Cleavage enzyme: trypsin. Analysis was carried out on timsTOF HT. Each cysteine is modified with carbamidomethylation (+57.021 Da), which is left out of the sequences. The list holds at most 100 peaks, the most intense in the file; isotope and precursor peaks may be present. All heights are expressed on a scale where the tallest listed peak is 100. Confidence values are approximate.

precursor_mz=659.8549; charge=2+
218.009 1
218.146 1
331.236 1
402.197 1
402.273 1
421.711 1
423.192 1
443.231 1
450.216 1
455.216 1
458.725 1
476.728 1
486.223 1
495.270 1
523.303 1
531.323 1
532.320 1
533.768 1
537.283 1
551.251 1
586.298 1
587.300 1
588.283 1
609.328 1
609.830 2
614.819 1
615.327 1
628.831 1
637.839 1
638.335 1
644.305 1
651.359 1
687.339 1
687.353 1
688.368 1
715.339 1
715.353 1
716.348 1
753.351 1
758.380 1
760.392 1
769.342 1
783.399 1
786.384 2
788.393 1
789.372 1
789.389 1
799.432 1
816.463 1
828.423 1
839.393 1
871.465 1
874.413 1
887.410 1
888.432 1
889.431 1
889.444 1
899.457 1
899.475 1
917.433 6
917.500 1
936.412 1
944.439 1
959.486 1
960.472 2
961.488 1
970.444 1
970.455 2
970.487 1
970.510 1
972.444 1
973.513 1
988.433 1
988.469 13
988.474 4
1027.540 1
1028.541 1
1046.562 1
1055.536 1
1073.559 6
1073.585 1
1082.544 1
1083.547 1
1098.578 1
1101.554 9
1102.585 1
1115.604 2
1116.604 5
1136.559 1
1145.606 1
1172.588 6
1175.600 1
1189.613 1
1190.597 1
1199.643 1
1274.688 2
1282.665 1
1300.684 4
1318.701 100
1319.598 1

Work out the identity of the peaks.
218.146 y2, 331.236 y3, 402.273 y4, 816.463 y7, 917.500 y8, 1116.604 y10, 609.328 y11²⁺, 402.197 b4, 788.393 b7, 917.433 b8, 988.469 b9, 1101.554 b10, 1172.588 b11, 799.432 y7-NH3, 1027.540 y9-H2O, 1098.578 y10-H2O, 1199.643 y11-H2O, 486.223 b5-NH3, 450.216 b8-H2O²⁺, 970.455 b9-H2O, 760.392 a7, 960.472 a9, 1073.559 a10, 1318.701 prec, 1028.541 y9-H2O M+1

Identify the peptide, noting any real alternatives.
TTAQTREEAIAK [0.99]